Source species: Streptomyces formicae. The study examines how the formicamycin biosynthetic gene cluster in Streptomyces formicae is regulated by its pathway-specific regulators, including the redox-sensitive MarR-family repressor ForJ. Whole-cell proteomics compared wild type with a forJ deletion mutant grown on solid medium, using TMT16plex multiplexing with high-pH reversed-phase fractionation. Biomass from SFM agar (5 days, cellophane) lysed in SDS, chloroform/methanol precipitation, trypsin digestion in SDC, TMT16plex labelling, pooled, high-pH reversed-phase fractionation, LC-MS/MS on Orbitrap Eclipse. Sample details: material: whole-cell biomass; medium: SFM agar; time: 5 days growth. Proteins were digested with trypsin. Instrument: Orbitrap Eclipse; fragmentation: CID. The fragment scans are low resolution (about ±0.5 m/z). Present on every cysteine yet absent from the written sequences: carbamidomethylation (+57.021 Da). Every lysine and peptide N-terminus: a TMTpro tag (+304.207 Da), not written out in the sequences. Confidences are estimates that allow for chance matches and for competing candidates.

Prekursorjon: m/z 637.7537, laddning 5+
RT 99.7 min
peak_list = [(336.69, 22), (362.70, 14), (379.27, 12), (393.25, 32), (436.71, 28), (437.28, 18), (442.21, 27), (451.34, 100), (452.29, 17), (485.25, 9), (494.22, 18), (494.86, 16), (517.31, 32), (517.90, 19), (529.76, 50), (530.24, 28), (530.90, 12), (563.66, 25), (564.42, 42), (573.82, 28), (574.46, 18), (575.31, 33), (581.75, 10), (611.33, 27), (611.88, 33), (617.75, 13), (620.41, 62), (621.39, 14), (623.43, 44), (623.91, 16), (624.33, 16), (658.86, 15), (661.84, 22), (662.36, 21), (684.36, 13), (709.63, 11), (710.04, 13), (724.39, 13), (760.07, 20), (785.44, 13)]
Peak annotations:
451.34,y_1
564.42,y_2
724.39,y_3
517.31,y_6 2+
623.43,y_8 2+
709.63,y_10 2+
760.07,y_11 2+
575.31,b_4
785.44,b_6
452.29,y_1 M+1
Peptide call: VGGGPLSDAYTGDTATTAVLPVLCLK
Posterior probability: 0.90
Modified residues: only the fixed ones
Monoisotopic mass: 3183.7346 Da
Precursor mass error: -0.8 ppm
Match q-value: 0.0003
From protein: Flagellar hook-length control protein FliK (KY5_7610, A0A291QM47)
Observed mass: 3183.732 Da